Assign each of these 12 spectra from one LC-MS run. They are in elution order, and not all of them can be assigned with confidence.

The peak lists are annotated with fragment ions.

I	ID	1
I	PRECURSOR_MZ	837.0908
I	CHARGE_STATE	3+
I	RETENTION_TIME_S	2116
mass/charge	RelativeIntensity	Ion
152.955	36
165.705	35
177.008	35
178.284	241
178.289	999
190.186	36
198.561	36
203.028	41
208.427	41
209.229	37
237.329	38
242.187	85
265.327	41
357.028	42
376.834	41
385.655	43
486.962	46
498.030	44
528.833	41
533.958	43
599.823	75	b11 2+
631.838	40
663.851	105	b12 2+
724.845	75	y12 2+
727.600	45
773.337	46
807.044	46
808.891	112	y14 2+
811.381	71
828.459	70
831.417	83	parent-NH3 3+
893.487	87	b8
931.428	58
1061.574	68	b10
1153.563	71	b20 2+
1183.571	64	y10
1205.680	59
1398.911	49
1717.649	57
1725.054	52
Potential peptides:
#1 GKEQHVTIPAHQVNAE[Methyl]FFEEGK: 10%
#2 GKEQHVTIPAHQVNAEFFE[Methyl]EGK: 10%
#3 GKEQHVTIPAHQVNAEFFEE[Methyl]GK: 10%
These differ only in where the modification sits.

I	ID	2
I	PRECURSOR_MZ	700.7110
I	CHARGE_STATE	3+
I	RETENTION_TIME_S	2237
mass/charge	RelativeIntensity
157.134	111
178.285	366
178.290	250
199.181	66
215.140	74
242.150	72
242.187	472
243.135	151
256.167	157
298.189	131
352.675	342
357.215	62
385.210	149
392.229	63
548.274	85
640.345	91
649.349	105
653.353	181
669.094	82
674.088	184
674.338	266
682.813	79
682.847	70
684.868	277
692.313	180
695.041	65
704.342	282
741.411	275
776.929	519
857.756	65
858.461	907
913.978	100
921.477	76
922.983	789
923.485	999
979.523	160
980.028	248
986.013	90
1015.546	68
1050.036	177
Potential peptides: unknown

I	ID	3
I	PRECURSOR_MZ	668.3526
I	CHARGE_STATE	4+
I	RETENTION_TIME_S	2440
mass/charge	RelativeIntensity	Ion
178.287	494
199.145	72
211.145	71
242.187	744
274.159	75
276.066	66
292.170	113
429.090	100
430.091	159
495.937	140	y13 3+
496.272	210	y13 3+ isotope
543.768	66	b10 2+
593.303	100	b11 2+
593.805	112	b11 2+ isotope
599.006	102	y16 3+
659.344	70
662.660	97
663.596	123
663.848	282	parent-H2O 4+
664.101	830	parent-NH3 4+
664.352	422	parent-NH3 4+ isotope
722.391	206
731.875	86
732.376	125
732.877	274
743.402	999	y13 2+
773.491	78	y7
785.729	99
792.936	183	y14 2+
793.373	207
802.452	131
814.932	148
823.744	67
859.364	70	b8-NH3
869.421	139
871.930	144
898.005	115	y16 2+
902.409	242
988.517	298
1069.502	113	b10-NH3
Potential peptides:
#1 QM[Dioxidation]QVGGKDPLVPEENDKTTVIALR: 35%

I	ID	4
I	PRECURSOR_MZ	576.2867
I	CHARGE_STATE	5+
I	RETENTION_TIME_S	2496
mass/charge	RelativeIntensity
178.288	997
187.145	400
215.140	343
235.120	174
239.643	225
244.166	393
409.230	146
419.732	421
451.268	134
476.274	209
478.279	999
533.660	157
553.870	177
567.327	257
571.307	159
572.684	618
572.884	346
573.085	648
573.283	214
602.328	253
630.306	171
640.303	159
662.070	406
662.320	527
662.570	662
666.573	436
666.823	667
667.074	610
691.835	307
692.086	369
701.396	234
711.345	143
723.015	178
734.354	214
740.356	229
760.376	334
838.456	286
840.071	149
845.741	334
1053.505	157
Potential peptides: none found

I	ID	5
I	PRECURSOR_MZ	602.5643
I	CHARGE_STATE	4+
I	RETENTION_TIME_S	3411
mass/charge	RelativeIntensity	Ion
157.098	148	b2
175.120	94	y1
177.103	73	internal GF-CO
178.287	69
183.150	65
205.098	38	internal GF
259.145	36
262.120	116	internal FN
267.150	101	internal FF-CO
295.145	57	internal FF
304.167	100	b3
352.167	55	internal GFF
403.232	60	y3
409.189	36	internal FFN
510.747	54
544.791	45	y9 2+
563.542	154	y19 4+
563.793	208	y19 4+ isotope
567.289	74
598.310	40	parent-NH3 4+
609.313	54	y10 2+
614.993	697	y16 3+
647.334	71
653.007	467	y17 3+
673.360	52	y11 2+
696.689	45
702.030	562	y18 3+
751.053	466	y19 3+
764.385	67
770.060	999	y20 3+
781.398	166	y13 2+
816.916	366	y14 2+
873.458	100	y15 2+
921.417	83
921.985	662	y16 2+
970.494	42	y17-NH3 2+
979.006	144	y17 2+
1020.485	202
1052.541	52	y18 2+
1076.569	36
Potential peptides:
#1 VGFFNPIASEKEE[Methyl]GTRLDLDR: 40%
#2 VGFFNPIASEKEEGTR[Methyl]LDLDR: 20%
#3 VGFFNPIASEKEEGTRLD[Methyl]LDR: 20%
These differ only in where the modification sits.

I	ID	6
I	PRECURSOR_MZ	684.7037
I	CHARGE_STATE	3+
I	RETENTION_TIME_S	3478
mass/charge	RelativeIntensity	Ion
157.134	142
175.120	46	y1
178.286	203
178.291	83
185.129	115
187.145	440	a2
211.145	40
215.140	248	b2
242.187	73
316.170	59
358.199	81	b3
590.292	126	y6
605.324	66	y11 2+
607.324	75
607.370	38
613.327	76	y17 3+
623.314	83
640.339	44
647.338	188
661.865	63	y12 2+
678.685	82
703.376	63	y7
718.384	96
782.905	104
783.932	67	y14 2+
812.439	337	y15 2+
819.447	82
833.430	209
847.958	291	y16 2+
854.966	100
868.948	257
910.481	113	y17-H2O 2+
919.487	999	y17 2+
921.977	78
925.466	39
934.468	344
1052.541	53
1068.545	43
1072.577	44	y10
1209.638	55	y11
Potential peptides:
#1 TIE[Methyl]AGMILHQQLLSGAAER: 90%
PTMs: methylation on E3; Theoretical neutral mass: 2051.0834 Da; Bond coverage: 10 of 18; Residues whose order the peaks leave open: T1-I2, M6-I7, Q10-L12, S14-E18

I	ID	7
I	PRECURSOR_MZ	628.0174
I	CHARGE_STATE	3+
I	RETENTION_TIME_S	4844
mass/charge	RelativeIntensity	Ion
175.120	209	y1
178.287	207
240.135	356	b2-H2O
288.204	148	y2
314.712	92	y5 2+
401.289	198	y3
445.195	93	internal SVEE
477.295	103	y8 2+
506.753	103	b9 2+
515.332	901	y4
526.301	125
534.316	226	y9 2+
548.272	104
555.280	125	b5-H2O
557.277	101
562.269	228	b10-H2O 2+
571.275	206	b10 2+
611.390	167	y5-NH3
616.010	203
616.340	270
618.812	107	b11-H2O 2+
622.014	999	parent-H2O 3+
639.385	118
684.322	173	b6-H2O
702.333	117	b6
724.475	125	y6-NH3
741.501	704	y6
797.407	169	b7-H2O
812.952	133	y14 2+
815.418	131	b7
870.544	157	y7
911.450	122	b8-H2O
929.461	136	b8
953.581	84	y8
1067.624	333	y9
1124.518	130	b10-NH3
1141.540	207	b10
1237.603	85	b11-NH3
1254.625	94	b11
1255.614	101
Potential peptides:
#1 EKSVEELNT[Dehydrated]ELLNLLR: 90%
PTMs: dehydration on T9; Theoretical neutral mass: 1881.0207 Da; Bond coverage: 11 of 15; Residues whose order the peaks leave open: E1-K2, S3-E6

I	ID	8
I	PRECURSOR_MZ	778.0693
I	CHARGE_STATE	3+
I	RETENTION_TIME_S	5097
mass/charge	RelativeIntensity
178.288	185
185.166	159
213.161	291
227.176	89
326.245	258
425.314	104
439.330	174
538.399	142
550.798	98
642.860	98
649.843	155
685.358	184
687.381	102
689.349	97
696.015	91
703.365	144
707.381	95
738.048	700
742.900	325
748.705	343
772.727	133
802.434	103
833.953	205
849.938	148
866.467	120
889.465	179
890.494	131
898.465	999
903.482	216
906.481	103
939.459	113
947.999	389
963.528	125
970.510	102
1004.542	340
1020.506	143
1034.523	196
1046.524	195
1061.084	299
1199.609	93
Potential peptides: no reliable match

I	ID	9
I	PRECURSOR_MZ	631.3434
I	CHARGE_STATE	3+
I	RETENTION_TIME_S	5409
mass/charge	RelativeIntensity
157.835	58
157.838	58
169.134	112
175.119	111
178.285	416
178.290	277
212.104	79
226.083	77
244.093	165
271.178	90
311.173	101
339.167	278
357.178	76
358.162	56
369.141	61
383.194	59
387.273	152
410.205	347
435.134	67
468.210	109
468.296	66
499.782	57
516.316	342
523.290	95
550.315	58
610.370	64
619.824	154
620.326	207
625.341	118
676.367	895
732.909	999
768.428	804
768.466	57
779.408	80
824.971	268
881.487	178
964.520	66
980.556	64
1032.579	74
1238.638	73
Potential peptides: none found

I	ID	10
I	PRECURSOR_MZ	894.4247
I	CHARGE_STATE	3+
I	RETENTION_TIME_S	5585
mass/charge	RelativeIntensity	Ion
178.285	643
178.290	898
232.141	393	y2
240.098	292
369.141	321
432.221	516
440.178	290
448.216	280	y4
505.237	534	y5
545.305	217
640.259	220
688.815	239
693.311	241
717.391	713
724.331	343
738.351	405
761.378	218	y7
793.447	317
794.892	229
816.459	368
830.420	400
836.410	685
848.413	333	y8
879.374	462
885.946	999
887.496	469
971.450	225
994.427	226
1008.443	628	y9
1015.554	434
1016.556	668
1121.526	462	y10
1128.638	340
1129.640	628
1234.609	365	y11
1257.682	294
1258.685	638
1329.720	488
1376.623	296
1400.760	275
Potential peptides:
#1 AAAWFAEEDTGAQVLLC[Carbamidomethyl]SE[Methyl]IGSEGR: 40%

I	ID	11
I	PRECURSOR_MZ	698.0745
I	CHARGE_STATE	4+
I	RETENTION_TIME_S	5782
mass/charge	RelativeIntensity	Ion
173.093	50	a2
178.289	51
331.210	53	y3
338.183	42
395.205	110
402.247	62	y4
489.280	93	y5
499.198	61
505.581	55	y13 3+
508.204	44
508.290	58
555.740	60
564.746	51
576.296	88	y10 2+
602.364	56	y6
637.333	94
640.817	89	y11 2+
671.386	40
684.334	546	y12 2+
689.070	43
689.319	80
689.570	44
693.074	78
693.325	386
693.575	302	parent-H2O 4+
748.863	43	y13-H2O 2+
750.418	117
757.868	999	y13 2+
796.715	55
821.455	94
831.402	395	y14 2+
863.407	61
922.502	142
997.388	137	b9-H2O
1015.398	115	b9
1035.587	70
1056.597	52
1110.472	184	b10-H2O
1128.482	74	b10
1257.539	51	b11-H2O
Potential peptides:
#1 EAAESLFENLFFSEDRYDLSAVGR, carrying an aluminium ion in place of three protons (+23.958 Da) at an undetermined site: 40%

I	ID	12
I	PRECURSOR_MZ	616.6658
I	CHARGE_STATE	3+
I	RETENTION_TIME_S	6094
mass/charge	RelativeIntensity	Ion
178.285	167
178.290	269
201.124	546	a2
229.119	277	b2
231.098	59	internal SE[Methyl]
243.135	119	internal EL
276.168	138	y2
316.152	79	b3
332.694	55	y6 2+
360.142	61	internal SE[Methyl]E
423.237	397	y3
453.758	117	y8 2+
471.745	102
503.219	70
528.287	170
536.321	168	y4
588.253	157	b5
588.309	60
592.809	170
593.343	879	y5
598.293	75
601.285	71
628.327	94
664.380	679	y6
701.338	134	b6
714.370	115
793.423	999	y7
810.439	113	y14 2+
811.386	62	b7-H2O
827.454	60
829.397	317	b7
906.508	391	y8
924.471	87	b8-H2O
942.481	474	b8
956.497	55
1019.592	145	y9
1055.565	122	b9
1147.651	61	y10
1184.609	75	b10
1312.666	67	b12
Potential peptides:
#1 DLSE[Methyl]ELQILEAGLFSR[Methyl]: 45%
#2 DLSEE[Methyl]LQILEAGLFSR[Methyl]: 45%
These differ only in where the modification sits.

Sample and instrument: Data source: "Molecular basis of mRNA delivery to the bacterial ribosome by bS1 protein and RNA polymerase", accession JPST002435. The sample was obtained from Escherichia coli. Recorded for this sample: fraction: peptide SEC fraction 8. enzyme=trypsin. Peptides were fragmented with HCD and the spectra were recorded on Orbitrap Fusion Lumos.